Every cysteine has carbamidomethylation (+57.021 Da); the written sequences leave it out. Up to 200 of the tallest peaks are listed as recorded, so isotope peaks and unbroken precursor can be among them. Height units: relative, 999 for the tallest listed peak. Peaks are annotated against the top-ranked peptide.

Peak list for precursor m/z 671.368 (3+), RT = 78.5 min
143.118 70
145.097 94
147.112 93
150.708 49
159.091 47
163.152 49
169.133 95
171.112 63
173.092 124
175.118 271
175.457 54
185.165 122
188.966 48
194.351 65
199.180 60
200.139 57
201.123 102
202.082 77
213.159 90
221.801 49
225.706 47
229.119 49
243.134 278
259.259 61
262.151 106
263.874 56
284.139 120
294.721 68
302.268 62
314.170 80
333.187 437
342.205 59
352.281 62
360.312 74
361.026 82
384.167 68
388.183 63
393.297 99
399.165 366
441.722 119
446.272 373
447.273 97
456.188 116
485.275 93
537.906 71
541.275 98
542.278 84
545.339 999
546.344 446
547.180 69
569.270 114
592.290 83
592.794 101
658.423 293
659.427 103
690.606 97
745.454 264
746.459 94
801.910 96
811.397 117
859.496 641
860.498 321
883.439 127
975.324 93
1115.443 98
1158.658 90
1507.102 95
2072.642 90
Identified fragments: y1 +R (175.118), y2 +S (262.151), y3 +A (333.187), y4 +I (446.272), y5 +V (545.339), y6 +I (658.423), y7 +S (745.454), y8 +N (859.496), b2 +TA (173.092), a2 (145.097), internal GI-CO (143.118), internal GI (171.112), internal IV-CO (185.165), internal SI (201.123), internal NS (202.082), internal IV (213.159), internal LE (243.134), internal PW (284.139), internal LEA (314.170), internal PWD (399.165), internal PWDG (456.188), internal PWDGI (569.270), imm. W (159.091), y4+i (447.273), y5+i (546.344), y6+i (659.427), y7+i (746.459), y8+i (860.498)
Candidate: TAPWDGILEAVNSIVIASR (almost certain)
Formula: C90H146N24O28; Matched intensity: 67%; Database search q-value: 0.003; Order not shown by the fragments: T1-A2, P3-V11

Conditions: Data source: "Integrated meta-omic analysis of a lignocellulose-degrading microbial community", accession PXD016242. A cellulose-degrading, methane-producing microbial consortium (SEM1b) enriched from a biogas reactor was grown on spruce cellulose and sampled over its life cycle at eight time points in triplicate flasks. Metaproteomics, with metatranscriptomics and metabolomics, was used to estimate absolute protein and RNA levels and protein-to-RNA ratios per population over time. The sample: organism: SEM1b microbial consortium (Ruminiclostridium thermocellum, Coprothermobacter proteolyticus, Methanothermobacter thermautotrophicus and others); material: cells from culture; medium: spruce cellulose medium; time: 13 h. Proteins were subjected to digestion with trypsin. The mass spectrometer used was Q Exactive, with HCD as the fragmentation method.